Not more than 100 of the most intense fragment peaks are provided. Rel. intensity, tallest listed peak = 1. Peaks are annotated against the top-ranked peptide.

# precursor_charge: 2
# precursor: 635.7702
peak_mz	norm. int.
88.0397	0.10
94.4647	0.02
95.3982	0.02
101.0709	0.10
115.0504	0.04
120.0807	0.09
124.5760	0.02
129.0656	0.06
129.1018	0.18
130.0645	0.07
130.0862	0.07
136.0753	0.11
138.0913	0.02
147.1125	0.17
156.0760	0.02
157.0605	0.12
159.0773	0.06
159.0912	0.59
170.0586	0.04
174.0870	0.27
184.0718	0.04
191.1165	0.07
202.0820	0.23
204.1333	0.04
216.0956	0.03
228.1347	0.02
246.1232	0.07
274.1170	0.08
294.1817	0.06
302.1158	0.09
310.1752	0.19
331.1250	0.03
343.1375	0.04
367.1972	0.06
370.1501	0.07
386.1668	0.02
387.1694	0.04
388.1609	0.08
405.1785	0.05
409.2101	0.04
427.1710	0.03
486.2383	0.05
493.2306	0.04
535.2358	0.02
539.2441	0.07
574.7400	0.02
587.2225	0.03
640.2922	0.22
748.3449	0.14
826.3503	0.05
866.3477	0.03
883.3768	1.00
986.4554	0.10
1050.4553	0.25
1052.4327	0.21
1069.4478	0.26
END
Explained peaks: imm D = 88.0397; imm Y = 136.0753; imm W = 159.0912; a2 = 174.0870; b2-H2O = 184.0718; b2 = 202.0820; y2 = 204.1333; TN internal = 216.0956; SW-CO internal = 246.1232; SW internal = 274.1170; TND internal = 331.1250; y3 = 367.1972; b3-H2O = 370.1501; b3 = 388.1609; b4-H2O = 427.1710; y9++ = 535.2358; y7 = 826.3503; y8-NH3 = 866.3477; y8 = 883.3768; y9-NH3 = 1052.4327; y9 = 1069.4478
Top candidate: NSWGETNDYKG, confident
Monoisotopic mass: 1269.5262 Da
Explained intensity: 56%
Backbone bonds with an ion: 5 of 10
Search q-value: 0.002

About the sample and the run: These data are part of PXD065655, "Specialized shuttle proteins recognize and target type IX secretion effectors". Taxonomy: Flavobacterium johnsoniae. Experimental condition: strain: CJ1827 (streptomycin-resistant derivative of ATCC 17061); material: cell lysate; medium: Casitone Yeast Extract (CYE); extract: anti-GFP co-immunoprecipitation after DSSO cross-linking. Proteolysis was carried out with trypsin. Mass spectrometer: Q Exactive Plus. Fragment m/z values are singly charged equivalents where a charge could be assigned, and as recorded otherwise.